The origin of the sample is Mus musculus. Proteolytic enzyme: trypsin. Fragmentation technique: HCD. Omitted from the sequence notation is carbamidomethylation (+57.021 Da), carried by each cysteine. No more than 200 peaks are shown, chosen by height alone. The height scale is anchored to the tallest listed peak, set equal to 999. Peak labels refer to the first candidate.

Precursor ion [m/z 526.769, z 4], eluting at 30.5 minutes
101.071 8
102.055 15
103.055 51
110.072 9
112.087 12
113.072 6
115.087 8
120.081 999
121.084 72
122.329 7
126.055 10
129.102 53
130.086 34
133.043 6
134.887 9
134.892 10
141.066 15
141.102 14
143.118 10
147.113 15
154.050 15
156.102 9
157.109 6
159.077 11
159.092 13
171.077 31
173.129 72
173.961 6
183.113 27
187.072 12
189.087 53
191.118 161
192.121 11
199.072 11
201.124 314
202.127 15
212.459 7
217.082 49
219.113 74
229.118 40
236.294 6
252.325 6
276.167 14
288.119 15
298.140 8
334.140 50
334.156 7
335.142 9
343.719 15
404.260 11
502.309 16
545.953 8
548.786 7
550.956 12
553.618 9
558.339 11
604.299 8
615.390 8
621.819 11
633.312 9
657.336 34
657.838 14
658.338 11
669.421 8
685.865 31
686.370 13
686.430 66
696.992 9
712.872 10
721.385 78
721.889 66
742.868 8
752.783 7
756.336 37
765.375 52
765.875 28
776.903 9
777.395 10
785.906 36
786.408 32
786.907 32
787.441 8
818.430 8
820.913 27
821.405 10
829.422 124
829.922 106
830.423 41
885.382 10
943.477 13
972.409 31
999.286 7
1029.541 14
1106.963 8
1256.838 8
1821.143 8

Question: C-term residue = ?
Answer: K (lysine).

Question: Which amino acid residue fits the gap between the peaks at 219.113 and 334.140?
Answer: Gap 115.027: aspartate (D), residue mass 115.027.

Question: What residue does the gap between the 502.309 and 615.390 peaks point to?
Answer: Delta = 113.081; match: leucine or isoleucine (L/I) (residue mass 113.084).

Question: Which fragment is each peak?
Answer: 147.11: y1, 502.31: y4, 615.39: y5, 686.43: y6, 343.72: y6²⁺, 1029.54: y9, 685.87: y12²⁺, 721.39: y13²⁺, 785.91: y14²⁺, 829.42: y15²⁺, 943.48: y17²⁺, 219.11: b2, 334.14: b3, 129.10: y1-H2O, 130.09: y1-NH3, 201.12: y2-NH3, 712.87: y13-NH3²⁺, 776.90: y14-H2O²⁺, 777.40: y14-NH3²⁺, 820.91: y15-NH3²⁺, 191.12: a2, 159.08: internal AD-CO, 187.07: internal AD, 189.09: internal SE-CO, 199.07: internal SE-H2O, 217.08: internal SE, 229.12: internal DL, 288.12: internal SEA, 101.07: immonium Q, 102.06: immonium E, 112.09: immonium R-NH3, 120.08: immonium F, 121.08: immonium F iso1, 192.12: a2 iso1, 202.13: y2-NH3 iso1, 335.14: b3 iso1, 686.37: y12²⁺ iso1, 721.89: y13²⁺ iso1, 786.41: y14²⁺ iso1, 786.91: y14²⁺ iso2, 829.92: y15²⁺ iso1, 830.42: y15²⁺ iso2

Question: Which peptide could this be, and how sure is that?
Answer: FADLSEAANRNNDALRQAK, 99%